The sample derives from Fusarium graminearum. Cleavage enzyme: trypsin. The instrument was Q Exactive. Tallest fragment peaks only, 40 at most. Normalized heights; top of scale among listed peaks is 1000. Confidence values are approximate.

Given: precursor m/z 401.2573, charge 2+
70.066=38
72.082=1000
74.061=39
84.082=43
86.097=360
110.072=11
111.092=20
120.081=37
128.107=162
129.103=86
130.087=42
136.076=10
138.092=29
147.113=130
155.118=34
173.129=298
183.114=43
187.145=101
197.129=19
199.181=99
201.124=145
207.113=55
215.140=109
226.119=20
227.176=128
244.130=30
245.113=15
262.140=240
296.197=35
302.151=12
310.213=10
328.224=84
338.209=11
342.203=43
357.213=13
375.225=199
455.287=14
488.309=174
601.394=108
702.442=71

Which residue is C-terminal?
The residue is lysine (K).

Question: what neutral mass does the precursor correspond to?
800.500 Da [(m/z − 1.00728) × 2].

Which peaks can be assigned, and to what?
y1 147.113, y2 262.140, y3 375.225, y4 488.309, y5 601.394, y6 702.442, b2 201.124, y1-H2O 129.103, y1-NH3 130.087, y2-H2O 244.130, y2-NH3 245.113, y3-H2O 357.213, b2-H2O 183.114, b3-H2O 296.197, a2 173.129, int(TI-CO) 187.145, int(TI-H2O) 197.129, int(IL-CO) 199.181, int(TI) 215.140, int(IL) 227.176, int(TIL-H2O) 310.213, int(TIL) 328.224, int(LLD) 342.203, int(ILLD) 455.287, imm V 72.082, imm T 74.061, imm K-NH3 84.082, imm L/I 86.097

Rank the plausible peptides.
1. VTILLDK (confidence 98%)

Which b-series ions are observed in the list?
b2.

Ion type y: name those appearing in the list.
y1, y2, y3, y4, y5 and y6.

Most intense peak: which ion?
The peak at m/z 72.082 belongs to imm V, i.e. the immonium ion of valine.